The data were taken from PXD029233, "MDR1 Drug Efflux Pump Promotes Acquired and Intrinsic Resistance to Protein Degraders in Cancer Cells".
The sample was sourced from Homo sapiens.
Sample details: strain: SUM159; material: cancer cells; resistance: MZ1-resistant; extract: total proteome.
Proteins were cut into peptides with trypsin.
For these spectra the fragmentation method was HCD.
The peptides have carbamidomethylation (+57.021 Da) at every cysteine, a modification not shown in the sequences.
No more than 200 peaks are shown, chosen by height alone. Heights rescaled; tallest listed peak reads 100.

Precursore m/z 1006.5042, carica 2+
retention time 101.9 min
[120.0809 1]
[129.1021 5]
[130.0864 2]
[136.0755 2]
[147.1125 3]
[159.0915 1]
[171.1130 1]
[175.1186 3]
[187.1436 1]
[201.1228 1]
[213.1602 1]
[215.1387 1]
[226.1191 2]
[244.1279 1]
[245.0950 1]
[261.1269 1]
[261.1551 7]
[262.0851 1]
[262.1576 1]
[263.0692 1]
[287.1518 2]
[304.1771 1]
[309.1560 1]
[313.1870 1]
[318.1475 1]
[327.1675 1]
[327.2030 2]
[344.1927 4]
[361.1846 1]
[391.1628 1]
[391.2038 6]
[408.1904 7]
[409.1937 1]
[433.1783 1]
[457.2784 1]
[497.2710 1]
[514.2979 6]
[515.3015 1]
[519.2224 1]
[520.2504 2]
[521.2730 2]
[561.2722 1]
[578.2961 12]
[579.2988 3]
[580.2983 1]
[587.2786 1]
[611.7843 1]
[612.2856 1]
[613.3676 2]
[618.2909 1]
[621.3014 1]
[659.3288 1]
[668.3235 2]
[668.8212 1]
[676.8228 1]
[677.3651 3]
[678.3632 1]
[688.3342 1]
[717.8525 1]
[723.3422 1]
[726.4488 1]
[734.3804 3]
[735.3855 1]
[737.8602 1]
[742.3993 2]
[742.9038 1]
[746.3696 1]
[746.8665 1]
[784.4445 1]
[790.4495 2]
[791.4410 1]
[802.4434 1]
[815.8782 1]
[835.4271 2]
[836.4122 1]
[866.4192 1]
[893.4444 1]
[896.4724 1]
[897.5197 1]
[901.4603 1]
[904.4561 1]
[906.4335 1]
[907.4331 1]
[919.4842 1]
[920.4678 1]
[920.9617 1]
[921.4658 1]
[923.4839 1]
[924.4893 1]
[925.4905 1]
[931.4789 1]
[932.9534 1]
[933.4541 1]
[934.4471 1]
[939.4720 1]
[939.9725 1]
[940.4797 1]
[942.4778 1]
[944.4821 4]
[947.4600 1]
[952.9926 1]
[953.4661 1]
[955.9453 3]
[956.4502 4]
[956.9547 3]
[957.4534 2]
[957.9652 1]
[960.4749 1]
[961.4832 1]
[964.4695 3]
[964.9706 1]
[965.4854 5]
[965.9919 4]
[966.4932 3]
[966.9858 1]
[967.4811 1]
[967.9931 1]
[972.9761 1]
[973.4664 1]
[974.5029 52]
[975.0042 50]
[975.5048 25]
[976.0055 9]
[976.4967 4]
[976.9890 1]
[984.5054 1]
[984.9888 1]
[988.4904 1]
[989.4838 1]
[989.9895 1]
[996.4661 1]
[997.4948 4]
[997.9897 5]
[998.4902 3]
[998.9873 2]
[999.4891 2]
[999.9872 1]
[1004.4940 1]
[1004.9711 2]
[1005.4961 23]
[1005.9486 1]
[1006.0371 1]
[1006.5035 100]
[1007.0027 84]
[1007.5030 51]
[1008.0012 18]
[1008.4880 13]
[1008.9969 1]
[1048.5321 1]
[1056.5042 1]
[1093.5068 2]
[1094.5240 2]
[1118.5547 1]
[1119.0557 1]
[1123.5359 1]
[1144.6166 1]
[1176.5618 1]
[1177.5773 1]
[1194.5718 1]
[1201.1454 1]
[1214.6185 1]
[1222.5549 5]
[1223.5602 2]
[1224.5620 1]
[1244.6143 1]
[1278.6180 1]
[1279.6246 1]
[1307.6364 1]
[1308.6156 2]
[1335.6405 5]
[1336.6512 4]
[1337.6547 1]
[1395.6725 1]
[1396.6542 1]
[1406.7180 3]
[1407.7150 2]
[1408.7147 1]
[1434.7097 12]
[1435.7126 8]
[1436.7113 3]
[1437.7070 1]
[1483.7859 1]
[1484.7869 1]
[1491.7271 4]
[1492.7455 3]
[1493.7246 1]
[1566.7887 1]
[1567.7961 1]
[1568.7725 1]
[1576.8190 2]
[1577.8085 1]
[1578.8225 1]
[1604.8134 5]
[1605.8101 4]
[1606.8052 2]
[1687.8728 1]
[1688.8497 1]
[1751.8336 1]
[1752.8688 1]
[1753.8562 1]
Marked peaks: 1006.5035 = precursor^2, 1007.0027 = precursor^2 M+1, 974.5029 = precursor-64^2, 1007.5030 = precursor^2 M+2, 975.0042 = precursor-64^2 M+1, 975.5048 = precursor-64^2 M+2, 1008.0012 = precursor^2 M+3, 578.2961 = y5, 1434.7097 = b12, 976.0055 = precursor-64^2 M+3, 1435.7126 = b12 M+1, 261.1551 = y2, 408.1904 = y3, 514.2979 = y5-64, 391.2038 = b3, 997.9897 = precursor-17^2, 1604.8134 = b14, 1222.5549 = b10, 129.1021 = y1-18, 1335.6405 = b11, 1491.7271 = b13, 344.1927 = y3-64, 997.4948 = precursor-18^2, 1605.8101 = b14 M+1, 1336.6512 = b11 M+1, 677.3651 = y6, 147.1125 = y1, 1436.7113 = b12 M+2, 998.4902 = precursor-17^2 M+1, 964.4695 = b8, 579.2988 = y5 M+1, 1406.7180 = a12, 734.3804 = b6, 1223.5602 = b10 M+1, 521.2730 = y4, 998.9873 = precursor-17^2 M+2, 1576.8190 = a14, 520.2504 = b4, 613.3676 = y6-64, 130.0864 = y1-17, 1093.5068 = b9, 790.4495 = y7, 999.4891 = precursor-17^2 M+3, 1407.7150 = a12 M+1, 835.4271 = b7, 668.3235 = b11^2, 287.1518 = b2-17, 1606.8052 = b14 M+2, 1278.6180 = y11, 304.1771 = b2, 1048.5321 = y9, 1751.8336 = b15, 457.2784 = y4-64, 746.3696 = b13^2, 515.3015 = y5-64 M+1, 244.1279 = y2-17, 1307.6364 = a11, 120.0809 = Imm-F, 215.1387 = int TI, 611.7843 = b10^2, 409.1937 = y3 M+1, 318.1475 = int GLM(ox), 1337.6547 = b11 M+2, 919.4842 = y8, 678.3632 = y6 M+1, 1224.5620 = b10 M+2, 1437.7070 = b12 M+3, 1279.6246 = y11 M+1, 735.3855 = b6 M+1, 561.2722 = y5-17, 1408.7147 = a12 M+2, 580.2983 = y5 M+2, 391.1628 = y3-17, 262.0851 = int M(ox)N, 262.1576 = y2 M+1, 726.4488 = y7-64, 187.1436 = int TI-28, 621.3014 = b5, 1214.6185 = y11-64, 171.1130 = int GL, 717.8525 = b12^2, 668.8212 = b11^2 M+1, 746.8665 = b13^2 M+1, 612.2856 = b10^2 M+1, 737.8602 = b13-17^2, 213.1602 = int LV, 261.1269 = int LM(ox)
Ranked matches: {"FRSETITEEELVGLM(ox)NK": "99%"}
Formula: C86H142N22O31S
Intensity explained: 78%
Bonds covered: 15 of 16
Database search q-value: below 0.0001
Protein match: Carbonyl reductase [NADPH] 1 (CBR1, P16152)
Species: Homo sapiens